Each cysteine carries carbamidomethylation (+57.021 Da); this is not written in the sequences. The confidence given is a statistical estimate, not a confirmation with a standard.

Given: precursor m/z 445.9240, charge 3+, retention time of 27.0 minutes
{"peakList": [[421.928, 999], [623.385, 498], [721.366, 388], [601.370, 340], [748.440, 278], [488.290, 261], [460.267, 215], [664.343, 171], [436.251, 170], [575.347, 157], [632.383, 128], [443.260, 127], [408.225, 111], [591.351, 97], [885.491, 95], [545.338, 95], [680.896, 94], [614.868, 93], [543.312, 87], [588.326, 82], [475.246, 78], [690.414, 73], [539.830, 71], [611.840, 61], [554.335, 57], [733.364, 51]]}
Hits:
#1 LHSLHFLEIAR - 0.99
Modifications: none
Molecular formula: C62H98N18O15
Monoisotopic mass: 1334.7459 Da
Backbone bonds with an ion: 6 of 10
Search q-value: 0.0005
Observed mass: 1334.750 Da
Labelled peaks: y4 488.290; y5 601.370; y6 748.440; y7 885.491; y9++ 543.312; y10++ 611.840; b5 588.326; int(HSLH) 475.246

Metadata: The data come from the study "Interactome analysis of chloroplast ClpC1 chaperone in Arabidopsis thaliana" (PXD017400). Origin (species): Arabidopsis thaliana. Experimental condition: material: rosette leaf, StrepTactin affinity eluate. The protease here was trypsin. For these measurements the instrument was Q Exactive.